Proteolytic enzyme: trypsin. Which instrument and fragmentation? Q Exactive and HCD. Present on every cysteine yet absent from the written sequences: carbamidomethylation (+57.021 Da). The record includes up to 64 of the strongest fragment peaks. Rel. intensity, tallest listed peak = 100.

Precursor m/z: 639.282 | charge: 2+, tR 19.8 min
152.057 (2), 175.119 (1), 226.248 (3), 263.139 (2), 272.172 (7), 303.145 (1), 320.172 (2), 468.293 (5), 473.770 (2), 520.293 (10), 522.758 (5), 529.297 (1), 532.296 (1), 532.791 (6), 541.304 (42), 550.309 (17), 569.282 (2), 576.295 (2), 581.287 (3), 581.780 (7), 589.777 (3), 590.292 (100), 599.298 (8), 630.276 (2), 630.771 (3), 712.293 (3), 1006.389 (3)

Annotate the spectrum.
175.119 -> y1; 272.172 -> y2; 303.145 -> b2-NH3; 320.172 -> b2; 468.293 -> y4; 590.292 -> precursor-H3PO4^2; 630.276 -> precursor-H2O^2; 630.771 -> precursor-NH3^2; 712.293 -> b5-H3PO4; 1006.389 -> b7

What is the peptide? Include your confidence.
YRS(+79.97)RS(+79.97)PVPR - 0.99